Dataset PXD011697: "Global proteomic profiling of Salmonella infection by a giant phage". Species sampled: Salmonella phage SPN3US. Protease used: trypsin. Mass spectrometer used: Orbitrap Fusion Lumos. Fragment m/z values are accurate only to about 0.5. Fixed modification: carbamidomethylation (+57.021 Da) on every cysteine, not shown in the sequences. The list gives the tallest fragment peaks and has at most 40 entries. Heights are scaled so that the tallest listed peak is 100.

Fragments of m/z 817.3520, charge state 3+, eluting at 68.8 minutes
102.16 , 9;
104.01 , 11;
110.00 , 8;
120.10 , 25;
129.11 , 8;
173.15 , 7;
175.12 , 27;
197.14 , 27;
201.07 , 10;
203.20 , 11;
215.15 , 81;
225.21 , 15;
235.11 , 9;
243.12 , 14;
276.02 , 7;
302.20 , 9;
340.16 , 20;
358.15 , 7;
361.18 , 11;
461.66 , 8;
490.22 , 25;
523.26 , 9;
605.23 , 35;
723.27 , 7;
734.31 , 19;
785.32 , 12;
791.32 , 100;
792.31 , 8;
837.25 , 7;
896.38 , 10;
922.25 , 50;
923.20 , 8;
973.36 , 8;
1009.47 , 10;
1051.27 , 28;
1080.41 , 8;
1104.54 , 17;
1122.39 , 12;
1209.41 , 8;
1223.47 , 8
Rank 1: EIDFGNTHLAETAEMGEDEADR (confident)
Modified residues: none
Bond coverage: 14 of 21
Organism: Salmonella phage
Ion assignments:
102.16 , 9 (n/a);
104.01 , 11 (M immonium);
110.00 , 8 (H immonium);
120.10 , 25 (F immonium);
129.11 , 8 (n/a);
173.15 , 7 (n/a);
175.12 , 27 (y1);
197.14 , 27 (n/a);
201.07 , 10 (n/a);
203.20 , 11 (n/a);
215.15 , 81 (a2);
225.21 , 15 (n/a);
235.11 , 9 (n/a);
243.12 , 14 (b2);
276.02 , 7 (n/a);
302.20 , 9 (n/a);
340.16 , 20 (b3-H2O);
358.15 , 7 (b3);
361.18 , 11 (y3);
461.66 , 8 (y8++);
490.22 , 25 (y4);
523.26 , 9 (n/a);
605.23 , 35 (y5);
723.27 , 7 (n/a);
734.31 , 19 (y6);
785.32 , 12 (n/a);
791.32 , 100 (y7);
792.31 , 8 (y7 13C);
837.25 , 7 (y15++);
896.38 , 10 (b8-H2O);
922.25 , 50 (y8);
923.20 , 8 (y8 13C);
973.36 , 8 (y18++);
1009.47 , 10 (b9-H2O);
1051.27 , 28 (y9);
1080.41 , 8 (b10-H2O);
1104.54 , 17 (y20++);
1122.39 , 12 (y10);
1209.41 , 8 (n/a);
1223.47 , 8 (y11)